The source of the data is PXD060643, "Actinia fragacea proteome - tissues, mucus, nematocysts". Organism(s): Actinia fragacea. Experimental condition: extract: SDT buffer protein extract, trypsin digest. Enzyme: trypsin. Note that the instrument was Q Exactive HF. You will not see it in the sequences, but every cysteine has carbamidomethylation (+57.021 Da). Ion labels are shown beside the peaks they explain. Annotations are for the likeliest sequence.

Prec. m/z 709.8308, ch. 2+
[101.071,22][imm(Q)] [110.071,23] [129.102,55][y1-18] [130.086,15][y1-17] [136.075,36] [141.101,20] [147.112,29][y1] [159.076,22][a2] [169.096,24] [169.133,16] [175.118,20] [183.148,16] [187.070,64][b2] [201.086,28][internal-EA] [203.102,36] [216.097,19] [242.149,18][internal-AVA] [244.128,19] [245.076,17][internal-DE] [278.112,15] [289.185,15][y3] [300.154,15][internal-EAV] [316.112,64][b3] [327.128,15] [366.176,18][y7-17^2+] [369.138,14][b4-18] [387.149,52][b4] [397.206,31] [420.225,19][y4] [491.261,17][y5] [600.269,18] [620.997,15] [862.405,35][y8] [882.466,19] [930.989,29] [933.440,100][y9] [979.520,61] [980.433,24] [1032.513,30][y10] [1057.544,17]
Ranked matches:
#1 ADEAVANEQAMAAK [very strong]
PTMs: none
Chemical formula: C57H95N17O23S
Theoretical neutral mass: 1417.6507 Da
Mass error: -2.6 ppm
Bond coverage: 9 of 13
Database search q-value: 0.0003
Protein: Dynein axonemal heavy chain 7 (LOC116288074, A0A6P8HD79)
Neutral mass: 1417.647 Da